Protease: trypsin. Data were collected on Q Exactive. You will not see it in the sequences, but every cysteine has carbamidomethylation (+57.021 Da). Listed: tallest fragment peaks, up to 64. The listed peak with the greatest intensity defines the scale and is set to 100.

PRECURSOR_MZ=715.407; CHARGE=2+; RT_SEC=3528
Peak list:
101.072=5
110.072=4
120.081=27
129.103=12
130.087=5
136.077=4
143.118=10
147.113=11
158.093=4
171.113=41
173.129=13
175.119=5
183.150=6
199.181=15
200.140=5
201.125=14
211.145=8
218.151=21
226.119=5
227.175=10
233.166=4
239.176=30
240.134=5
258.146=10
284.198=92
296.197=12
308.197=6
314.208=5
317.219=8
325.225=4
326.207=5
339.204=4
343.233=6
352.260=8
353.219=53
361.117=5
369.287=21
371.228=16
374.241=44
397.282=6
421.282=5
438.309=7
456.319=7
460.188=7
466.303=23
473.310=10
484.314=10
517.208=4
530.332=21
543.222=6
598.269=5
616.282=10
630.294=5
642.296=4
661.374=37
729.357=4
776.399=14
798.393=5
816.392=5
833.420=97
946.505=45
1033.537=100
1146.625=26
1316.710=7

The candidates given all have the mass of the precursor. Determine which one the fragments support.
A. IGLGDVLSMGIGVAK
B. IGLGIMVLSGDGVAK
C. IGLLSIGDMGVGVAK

IGLLSIGDMGVGVAK (C).

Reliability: 0.99
Identified fragments: y1-18 (129.103), y1-17 (130.087), a2 (143.118), y1 (147.113), b2 (171.113), int. LL-28 (199.181), y2-18 (200.140), y2-17 (201.125), y2 (218.151), int. LL (227.175), int. SIG-18 (240.134), int. SIG (258.146), b3 (284.198), int. LLS-18 (296.197), int. LLS (314.208), y3 (317.219), int. GDMG (361.117), a4 (369.287), int. GLLS (371.228), y4 (374.241), b4 (397.282), a5 (456.319), b5-18 (466.303), y5 (473.310), b5 (484.314), y6 (530.332), y7 (661.374), y8 (776.399), y9-17 (816.392), y9 (833.420), y10 (946.505), y11 (1033.537), y12 (1146.625)